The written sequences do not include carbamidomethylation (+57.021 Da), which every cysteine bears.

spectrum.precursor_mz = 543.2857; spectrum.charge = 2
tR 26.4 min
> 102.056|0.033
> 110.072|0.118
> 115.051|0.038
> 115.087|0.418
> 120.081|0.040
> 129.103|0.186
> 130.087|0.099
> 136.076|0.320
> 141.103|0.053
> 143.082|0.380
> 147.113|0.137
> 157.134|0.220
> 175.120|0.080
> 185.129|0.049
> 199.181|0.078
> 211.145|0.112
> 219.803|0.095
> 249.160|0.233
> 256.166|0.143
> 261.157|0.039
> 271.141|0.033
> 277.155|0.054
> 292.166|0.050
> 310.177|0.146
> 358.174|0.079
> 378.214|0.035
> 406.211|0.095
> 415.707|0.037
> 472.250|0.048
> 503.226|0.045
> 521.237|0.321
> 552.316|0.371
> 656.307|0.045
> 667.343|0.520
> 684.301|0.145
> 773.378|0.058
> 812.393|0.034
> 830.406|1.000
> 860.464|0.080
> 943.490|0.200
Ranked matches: {"AAIYDK[GG]YK": "99%"}
Mods: a diglycine remnant of ubiquitin on K6
Formula: C50H76N12O15
Precursor error: +1.4 ppm
Cleavages seen: 6 of 7
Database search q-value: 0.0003
Source protein: Large ribosomal subunit protein bL28m (MRPL28, Q13084)
Residues: 185-192
Species: Homo sapiens
Precursor neutral mass: 1084.557 Da
Identified fragments:
- a2, 115.087
- y1-18, 129.103
- y1-17, 130.087
- immonium Y, 136.076
- b2, 143.082
- y1, 147.113
- int(AI-28), 157.134
- int(AI), 185.129
- int(IY-28), 249.160
- b3, 256.166
- int(IY), 277.155
- y2-18, 292.166
- y2, 310.177
- int(DK[GG]), 358.174
- int(K[GG]Y-28), 378.214
- int(K[GG]Y), 406.211
- y5^2+, 415.707
- y6^2+, 472.250
- int(YDK[GG]), 521.237
- y3, 552.316
- y4, 667.343
- int(YDK[GG]Y), 684.301
- y5-18, 812.393
- y5, 830.406
- y6, 943.490

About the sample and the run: The material is from Homo sapiens. The sample: strain: U2OS; material: cells; treatment: MG132 (proteasome inhibitor); dose: 10 µM; time: 4 h; medium: DMEM with 10% fetal bovine serum; extract: diGly (K-ε-GG) antibody enrichment; fraction: pool P2. The proteins were cleaved with trypsin. These are HCD spectra acquired on Q Exactive.